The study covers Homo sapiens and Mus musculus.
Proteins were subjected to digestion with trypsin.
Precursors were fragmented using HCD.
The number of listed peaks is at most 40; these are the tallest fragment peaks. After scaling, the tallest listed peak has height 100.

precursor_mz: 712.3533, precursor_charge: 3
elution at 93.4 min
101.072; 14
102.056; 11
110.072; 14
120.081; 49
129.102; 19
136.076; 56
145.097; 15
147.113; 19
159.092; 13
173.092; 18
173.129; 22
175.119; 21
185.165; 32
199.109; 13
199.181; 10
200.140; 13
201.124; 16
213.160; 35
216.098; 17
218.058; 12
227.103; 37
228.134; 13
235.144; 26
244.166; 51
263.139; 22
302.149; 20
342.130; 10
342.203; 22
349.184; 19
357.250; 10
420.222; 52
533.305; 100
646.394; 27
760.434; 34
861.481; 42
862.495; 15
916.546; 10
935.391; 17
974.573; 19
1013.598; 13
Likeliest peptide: TATC[Carbamidomethyl]WSLDPELTNILASSR
P(correct): 99%
Modifications: carbamidomethylation on C4; Formula: C91H147N25O32S; Calculated monoisotopic mass: 2134.0365 Da; Explained intensity: 41%; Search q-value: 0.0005; Protein match: Angiotensin-converting enzyme (Ace, P09470); Protein positions: 167-185; Order not fixed by the main ion series: T1-A2, T3-D8, P9-E10
Matched peaks: y5 533.305, y4 420.222, y8 861.481, y7 760.434, y6 646.394, y1 175.119, y9 974.573, y3 349.184, b2 173.092, b8 935.391, a2 145.097, immonium W 159.092, immonium E 102.056, int. DPE 342.130